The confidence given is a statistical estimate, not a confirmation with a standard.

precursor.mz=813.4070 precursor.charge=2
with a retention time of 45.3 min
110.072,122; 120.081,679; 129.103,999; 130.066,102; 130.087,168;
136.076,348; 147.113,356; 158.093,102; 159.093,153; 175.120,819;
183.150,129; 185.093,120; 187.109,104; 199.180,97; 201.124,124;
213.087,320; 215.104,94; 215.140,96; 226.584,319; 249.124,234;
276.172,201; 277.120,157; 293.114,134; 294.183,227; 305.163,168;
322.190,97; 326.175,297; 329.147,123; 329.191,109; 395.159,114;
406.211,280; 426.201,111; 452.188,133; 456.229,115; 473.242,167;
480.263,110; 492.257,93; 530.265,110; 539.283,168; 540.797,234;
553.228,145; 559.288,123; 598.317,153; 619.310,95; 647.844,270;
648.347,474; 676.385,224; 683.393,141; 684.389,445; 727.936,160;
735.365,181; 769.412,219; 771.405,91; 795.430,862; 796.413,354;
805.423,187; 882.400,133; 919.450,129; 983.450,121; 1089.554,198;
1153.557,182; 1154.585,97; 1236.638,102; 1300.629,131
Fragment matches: 147.113 -> y1+, 735.365 -> y8+, 882.400 -> y9+, 983.450 -> y10+, 1153.557 -> y12+, 1300.629 -> y13+, 213.087 -> b2+, 326.175 -> b3+, 473.242 -> b4+, 530.265 -> b5+, 129.103 -> y1-H2O+, 130.087 -> y1-NH3+, 919.450 -> y10-CH4SO+, 1089.554 -> y12-CH4SO+, 185.093 -> a2+, 120.081 -> immonium F
Match: DPIFGLTM(+15.99)GASSQASK, 0.90
Precursor mass error: +14.0 ppm; Residues the ladder does not order: D1-P2, G9-S15

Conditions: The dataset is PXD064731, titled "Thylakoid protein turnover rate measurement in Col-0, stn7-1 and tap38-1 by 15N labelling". Taxonomy: Arabidopsis thaliana. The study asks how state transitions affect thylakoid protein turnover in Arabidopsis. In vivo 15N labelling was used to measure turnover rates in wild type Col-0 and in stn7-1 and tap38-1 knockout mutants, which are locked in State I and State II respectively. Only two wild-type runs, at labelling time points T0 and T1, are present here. Recorded for this sample: strain: Col-0; genotype: wild type; treatment: 15N metabolic labelling. enzyme=trypsin. Fragmentation: HCD; instrument: Orbitrap Exploris 240.